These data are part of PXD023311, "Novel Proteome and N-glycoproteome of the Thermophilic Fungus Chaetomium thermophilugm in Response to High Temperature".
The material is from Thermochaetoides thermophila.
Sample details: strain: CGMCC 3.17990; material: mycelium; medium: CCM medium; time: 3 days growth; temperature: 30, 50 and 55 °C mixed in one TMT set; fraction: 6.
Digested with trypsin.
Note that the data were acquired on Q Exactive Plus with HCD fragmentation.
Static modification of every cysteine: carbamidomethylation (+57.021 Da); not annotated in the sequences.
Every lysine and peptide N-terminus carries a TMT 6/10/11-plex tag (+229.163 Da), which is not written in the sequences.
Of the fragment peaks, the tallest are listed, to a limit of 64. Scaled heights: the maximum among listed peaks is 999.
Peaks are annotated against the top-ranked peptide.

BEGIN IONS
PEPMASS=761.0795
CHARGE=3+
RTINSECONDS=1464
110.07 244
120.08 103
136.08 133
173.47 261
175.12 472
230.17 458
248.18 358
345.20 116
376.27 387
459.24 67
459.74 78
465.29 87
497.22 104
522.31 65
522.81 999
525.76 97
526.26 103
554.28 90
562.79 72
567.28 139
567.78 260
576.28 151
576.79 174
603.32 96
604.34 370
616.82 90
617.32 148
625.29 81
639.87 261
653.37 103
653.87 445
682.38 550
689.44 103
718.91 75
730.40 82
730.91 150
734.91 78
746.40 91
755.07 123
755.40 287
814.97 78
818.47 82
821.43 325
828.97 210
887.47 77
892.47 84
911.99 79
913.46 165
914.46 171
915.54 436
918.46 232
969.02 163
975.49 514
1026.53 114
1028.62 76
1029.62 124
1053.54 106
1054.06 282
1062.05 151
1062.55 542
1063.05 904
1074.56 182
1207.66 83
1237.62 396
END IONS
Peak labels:
175.12 y1
625.29 y5
918.46 y8
459.74 y8 2+
975.49 y9
1074.56 y10
1237.62 y11
911.99 y14 2+
969.02 y15 2+
345.20 b1
459.24 b2
465.29 b4 2+
522.81 b5 2+
604.34 b6 2+
653.87 b7 2+
682.38 b8 2+
730.91 b9 2+
828.97 b11 2+
1054.06 b15 2+
755.07 prec-H2O 3+
755.40 prec-NH3 3+
120.08 F immonium
136.08 Y immonium
230.17 tag ion
Candidate: DNLKDYVGPPVFTSDR
Probability: 99%
Could also be: none close
Chemical formula: C97[13C]8H163N23[15N]2O31 | Precursor mass error: +0.5 ppm | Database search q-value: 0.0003 | Species: Chaetomium thermophilum | Precursor neutral mass: 2280.217 Da